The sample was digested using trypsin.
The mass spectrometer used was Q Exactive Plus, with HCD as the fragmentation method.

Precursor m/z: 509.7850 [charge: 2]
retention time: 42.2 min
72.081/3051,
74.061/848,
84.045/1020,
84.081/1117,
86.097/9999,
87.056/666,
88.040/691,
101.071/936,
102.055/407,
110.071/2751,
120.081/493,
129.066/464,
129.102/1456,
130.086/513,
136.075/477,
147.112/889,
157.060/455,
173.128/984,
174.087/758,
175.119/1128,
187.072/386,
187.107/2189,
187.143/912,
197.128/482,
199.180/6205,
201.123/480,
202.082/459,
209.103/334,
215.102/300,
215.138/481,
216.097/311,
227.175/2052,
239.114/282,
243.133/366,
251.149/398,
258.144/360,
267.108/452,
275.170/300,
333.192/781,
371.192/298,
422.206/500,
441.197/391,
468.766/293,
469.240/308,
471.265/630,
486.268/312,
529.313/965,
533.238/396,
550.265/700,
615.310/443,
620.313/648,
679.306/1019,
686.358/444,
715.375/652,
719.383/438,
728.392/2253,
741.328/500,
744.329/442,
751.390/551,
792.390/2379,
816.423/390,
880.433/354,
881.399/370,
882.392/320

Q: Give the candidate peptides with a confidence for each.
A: LILEQM[+15.9949]QK
Est. probability: 99%

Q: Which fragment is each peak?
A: 147.11 is y1, 275.17 is y2, 422.21 is y3, 550.27 is y4, 679.31 is y5, 792.39 is y6, 227.18 is b2, 129.10 is y1-H2O, 130.09 is y1-NH3, 258.14 is y2-NH3, 486.27 is y4-CH4SO, 533.24 is y4-NH3, 615.31 is y5-CH4SO, 728.39 is y6-CH4SO, 199.18 is a2, 215.14 is internal-LE-CO, 243.13 is internal-LE, 371.19 is internal-LEQ, 84.05 is imm(E-H2O), 84.08 is imm(K-NH3), 86.10 is imm(L/I), 101.07 is imm(Q), 102.06 is imm(E)

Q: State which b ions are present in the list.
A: b2.

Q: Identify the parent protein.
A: Stress-induced-phosphoprotein 1 (Stip1, Q60864), residues 506 to 513.

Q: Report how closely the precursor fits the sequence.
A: m/z (calc) = 509.7837; error = +2.5 ppm.